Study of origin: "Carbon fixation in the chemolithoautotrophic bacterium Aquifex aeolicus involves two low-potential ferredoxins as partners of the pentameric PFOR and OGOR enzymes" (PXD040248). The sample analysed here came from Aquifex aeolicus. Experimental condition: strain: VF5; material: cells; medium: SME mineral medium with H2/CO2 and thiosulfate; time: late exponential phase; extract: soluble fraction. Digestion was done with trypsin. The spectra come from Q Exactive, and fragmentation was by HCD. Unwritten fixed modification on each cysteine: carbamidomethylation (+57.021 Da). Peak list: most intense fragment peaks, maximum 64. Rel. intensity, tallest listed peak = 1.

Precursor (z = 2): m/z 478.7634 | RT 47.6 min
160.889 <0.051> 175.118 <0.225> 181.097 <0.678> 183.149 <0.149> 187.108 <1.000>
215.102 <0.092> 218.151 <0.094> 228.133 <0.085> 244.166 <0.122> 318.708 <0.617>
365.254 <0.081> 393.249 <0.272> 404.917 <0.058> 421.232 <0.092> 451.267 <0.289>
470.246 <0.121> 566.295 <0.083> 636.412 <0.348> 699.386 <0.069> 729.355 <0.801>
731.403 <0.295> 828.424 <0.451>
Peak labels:
y1	175.118
y3	451.267
y4	566.295
y5	729.355
y6	828.424
parent-NH3++	470.246
Proposed sequence: KVYDYLR (confidence 99%)
Mods: none
Formula: C45H69N11O12
Monoisotopic mass: 955.5127 Da
Intensity explained: 32%
Backbone bonds with an ion: 5 of 6
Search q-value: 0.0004
Taxon: Aquifex aeolicus